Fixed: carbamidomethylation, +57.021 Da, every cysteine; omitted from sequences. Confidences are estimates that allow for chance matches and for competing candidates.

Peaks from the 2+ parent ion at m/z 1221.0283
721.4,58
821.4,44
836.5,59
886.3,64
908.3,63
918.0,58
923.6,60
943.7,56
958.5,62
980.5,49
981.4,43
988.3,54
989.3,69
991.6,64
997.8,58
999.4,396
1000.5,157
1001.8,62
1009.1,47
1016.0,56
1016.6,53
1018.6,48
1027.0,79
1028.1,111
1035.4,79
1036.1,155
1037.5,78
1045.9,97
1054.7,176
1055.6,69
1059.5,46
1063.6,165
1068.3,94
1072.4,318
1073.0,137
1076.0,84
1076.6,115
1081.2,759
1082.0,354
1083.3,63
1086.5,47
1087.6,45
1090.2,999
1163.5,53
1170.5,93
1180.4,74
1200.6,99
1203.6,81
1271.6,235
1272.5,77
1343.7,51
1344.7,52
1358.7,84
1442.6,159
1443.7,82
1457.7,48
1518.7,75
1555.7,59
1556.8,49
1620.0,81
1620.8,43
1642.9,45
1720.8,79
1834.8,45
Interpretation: YDAANHDVISNASCTTNCLAPF [0.99]
PTMs: only the fixed ones
Backbone bonds with an ion: 11 of 21
Source protein: Glyceraldehyde-3-phosphate dehydrogenase 1 (gapA, P09124)
Protein's organism: Bacillus subtilis
Observed mass: 2440.042 Da
Cleavage: one end was not made by the enzyme
Peak assignments: 721.4 -> y6; 886.3 -> b8; 923.6 -> y8; 999.4 -> b9; 1000.5 -> b9+i; 1054.7 -> b19^2; 1073.0 -> y20-H2O^2; 1081.2 -> b20-H2O^2; 1086.5 -> b10; 1090.2 -> b20^2; 1170.5 -> y10; 1200.6 -> b11; 1271.6 -> b12; 1272.5 -> b12+i; 1358.7 -> b13; 1442.6 -> y13; 1443.7 -> y13+i; 1518.7 -> b14; 1555.7 -> y14; 1556.8 -> y14+i; 1720.8 -> b16; 1834.8 -> b17

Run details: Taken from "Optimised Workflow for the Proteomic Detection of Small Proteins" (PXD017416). The analysed material came from Bacillus subtilis subsp. subtilis str. 168. Conditions of this sample: strain: 168 trp+; material: cells (intracellular proteins); extract: Lys-C digest; method: LTQ Orbitrap Elite, CID. Fragmentation used: CID. Low-resolution MS/MS; allow 0.5 m/z on fragment masses.